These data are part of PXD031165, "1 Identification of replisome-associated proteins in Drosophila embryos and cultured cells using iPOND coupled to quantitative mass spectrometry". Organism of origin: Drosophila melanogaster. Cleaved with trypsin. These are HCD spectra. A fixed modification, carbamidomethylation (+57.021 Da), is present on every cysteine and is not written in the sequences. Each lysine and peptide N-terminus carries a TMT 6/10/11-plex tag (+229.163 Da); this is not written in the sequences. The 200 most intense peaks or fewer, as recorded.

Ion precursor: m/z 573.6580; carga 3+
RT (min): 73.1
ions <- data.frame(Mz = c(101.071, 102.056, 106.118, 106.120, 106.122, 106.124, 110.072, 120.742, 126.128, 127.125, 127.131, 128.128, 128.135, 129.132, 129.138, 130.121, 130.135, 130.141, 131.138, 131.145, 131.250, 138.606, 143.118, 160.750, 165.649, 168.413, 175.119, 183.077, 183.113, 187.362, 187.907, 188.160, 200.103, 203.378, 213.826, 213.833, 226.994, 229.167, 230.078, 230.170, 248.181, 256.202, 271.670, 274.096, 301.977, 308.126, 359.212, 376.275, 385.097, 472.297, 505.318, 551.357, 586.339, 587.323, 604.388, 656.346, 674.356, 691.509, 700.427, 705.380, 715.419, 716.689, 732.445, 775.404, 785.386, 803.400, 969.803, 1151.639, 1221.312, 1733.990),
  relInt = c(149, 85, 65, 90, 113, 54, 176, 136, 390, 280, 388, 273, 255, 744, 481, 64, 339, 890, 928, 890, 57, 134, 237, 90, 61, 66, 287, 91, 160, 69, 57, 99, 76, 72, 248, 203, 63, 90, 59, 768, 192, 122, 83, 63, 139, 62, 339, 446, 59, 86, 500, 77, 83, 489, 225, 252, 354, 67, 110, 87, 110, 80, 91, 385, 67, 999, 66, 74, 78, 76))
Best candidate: EIDSEIAQVEK
ID confidence: firm
Modified residues: only the fixed ones; Elemental formula: C69[13C]8H129N15[15N]2O26; Theoretical neutral mass: 1717.9504 Da; Precursor error: +1.0 ppm; Matched intensity: 72%; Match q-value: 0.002; Neutral mass: 1717.952 Da
Fragment ions: 803.400 b5, 131.138 reporter ion, 130.141 reporter ion, 131.145 reporter ion, 230.170 tag ion, 129.132 reporter ion, 505.318 y2, 587.323 b3, 129.138 reporter ion, 376.275 y1, 126.128 reporter ion, 127.131 reporter ion, 775.404 a5, 674.356 b4, 130.135 reporter ion, 359.212 b1, 127.125 reporter ion, 128.128 reporter ion, 128.135 reporter ion, 656.346 b4-H2O, 604.388 y3, 101.071 Q immonium, 715.419 y4-NH3, 732.445 y4, 472.297 b2, 102.056 E immonium, 200.103 int(AQ), 785.386 b5-H2O